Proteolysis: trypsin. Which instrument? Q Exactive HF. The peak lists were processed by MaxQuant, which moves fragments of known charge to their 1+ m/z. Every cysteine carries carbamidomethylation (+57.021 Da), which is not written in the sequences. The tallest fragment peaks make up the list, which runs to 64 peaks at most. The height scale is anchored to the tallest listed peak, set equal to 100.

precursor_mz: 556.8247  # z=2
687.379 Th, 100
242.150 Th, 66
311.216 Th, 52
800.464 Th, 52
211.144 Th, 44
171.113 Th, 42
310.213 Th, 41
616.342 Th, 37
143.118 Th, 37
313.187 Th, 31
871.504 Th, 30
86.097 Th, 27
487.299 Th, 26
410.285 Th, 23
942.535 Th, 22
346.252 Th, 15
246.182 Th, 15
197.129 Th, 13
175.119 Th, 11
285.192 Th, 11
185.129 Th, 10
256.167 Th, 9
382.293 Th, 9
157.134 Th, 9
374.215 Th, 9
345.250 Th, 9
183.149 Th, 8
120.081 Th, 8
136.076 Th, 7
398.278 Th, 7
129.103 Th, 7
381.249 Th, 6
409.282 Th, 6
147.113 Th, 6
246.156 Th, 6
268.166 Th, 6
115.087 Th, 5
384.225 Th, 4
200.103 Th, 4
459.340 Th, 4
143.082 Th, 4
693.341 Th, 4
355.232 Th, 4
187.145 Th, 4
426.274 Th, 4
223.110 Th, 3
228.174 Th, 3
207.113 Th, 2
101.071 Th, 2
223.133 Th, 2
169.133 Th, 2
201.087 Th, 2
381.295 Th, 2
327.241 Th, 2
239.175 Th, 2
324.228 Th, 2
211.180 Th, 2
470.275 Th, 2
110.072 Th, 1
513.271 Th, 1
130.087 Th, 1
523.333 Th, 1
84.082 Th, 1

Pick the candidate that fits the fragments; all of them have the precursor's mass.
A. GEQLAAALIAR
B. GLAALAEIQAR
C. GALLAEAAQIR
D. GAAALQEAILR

Answer: B (GLAALAEIQAR). The number of matched b and y ions is 2 for A, 13 for B, 7 for C and 3 for D.

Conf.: 0.99
Peak assignments:
86.097,imm L/I
101.071,imm Q
115.087,internal AA-CO
143.082,internal AA
143.118,a2
157.134,internal LA-CO
171.113,b2
175.119,y1
185.129,internal LA
200.103,internal QA
201.087,internal AE
242.150,b3
246.156,y2
256.167,internal LAA
285.192,a4
313.187,b4
374.215,y3
398.278,a5
426.274,b5
470.275,y4-NH3
487.299,y4
616.342,y5
687.379,y6
800.464,y7
871.504,y8
942.535,y9